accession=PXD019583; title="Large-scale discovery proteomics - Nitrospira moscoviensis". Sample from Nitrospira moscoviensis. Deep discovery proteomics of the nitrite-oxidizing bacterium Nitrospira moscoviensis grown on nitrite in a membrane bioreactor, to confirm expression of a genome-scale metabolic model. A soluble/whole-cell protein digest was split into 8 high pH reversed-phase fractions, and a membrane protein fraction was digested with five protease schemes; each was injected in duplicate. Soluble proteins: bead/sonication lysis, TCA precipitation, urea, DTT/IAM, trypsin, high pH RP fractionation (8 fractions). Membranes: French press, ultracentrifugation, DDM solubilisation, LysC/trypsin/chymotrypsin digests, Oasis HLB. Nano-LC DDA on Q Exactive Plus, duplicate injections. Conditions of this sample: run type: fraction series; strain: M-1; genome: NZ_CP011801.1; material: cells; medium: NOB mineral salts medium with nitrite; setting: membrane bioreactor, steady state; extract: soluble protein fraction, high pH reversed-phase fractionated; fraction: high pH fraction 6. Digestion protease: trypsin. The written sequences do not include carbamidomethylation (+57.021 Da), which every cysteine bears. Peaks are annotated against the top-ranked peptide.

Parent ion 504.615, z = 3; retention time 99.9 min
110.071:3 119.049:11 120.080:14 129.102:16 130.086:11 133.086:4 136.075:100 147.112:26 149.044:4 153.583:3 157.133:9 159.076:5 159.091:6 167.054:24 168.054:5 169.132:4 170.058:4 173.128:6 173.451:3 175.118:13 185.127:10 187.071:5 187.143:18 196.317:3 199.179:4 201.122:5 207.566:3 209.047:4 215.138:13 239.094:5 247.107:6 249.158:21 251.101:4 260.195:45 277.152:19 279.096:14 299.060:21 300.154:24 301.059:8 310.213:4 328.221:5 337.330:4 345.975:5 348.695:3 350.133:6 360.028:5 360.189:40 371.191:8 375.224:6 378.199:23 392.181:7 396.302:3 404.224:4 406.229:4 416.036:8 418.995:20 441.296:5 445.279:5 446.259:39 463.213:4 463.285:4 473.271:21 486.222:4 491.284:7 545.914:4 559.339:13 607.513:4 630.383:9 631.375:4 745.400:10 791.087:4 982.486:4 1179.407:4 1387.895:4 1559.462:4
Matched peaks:
mz,ion
147.112,y1 +K
260.195,y2 +I
375.224,y3 +D
446.259,y4 +A
559.339,y5 +I
630.383,y6 +A
745.400,y7 +D
277.152,b2 +LY
378.199,b3 +T
491.284,b4 +I
129.102,y1-H2O
130.086,y1-NH3
360.189,b3-H2O
473.271,b4-H2O
249.158,a2
157.133,int. AI-CO
159.076,int. DA-CO
185.127,int. AI
187.071,int. DA
187.143,int. TI-CO
215.138,int. TI
251.101,int. YD-CO
279.096,int. YD
300.154,int. DAI
310.213,int. TII-H2O
328.221,int. TII
350.133,int. YDA
371.191,int. DAIA
392.181,int. IYD
463.213,int. IYDA
136.075,Imm-Y
Peptide call: LYTIIYDAIADIK, high, 99%
Molecular formula: C72H114N14O21; Theoretical neutral mass: 1510.8283 Da; Cleavages seen: 10 of 12; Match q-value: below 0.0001; Taxon: Nitrospira moscoviensis; Neutral mass: 1510.823 Da